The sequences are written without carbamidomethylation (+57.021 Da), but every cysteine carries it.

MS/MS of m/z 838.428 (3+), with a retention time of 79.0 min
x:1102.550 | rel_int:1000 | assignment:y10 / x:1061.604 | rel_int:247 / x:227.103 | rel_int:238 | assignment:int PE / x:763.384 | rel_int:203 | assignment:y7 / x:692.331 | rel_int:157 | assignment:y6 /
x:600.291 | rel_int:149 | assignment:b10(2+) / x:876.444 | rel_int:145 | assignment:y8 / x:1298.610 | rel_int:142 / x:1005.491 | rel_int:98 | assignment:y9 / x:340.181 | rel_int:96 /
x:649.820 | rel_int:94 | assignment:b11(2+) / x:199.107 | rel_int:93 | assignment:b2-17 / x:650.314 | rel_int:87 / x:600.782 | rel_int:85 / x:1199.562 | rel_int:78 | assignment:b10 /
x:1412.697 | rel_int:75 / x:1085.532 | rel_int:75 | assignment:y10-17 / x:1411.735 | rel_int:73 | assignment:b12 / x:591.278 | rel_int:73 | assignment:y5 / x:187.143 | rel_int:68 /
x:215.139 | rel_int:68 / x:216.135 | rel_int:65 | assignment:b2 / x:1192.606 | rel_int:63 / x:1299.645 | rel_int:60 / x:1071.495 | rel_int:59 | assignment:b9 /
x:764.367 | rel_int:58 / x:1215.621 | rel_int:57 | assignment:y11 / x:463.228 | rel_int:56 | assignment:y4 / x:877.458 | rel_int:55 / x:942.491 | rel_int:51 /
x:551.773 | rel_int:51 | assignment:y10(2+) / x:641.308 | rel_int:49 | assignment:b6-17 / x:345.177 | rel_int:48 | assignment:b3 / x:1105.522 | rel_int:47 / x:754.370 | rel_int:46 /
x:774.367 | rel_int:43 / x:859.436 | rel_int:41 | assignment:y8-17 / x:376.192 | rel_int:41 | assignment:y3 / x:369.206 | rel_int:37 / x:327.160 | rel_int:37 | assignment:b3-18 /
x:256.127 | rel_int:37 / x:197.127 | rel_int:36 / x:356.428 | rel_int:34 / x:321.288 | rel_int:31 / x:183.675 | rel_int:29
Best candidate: SKEIAEHFEQVIPEIATQSSNR, 99%
PTMs: none
Elemental formula: C108H173N31O38
Calculated mass: 2512.2558 Da
Matched intensity: 67%
Backbone bonds with an ion: 13 of 21
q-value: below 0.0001
Neutral mass: 2512.262 Da

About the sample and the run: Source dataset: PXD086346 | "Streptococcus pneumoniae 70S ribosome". This sample is of Streptococcus pneumoniae TIGR4 origin. Purified 70S ribosomes were lysed in LDS buffer with nuclease. 20 µg of protein was run partway into a 10% Bis-Tris gel and Coomassie stained. Each lane was cut into three slices and digested with trypsin. LC-MS/MS on a Q Exactive HF. The proteins had been digested by trypsin. Acquisition instrument: Q Exactive HF.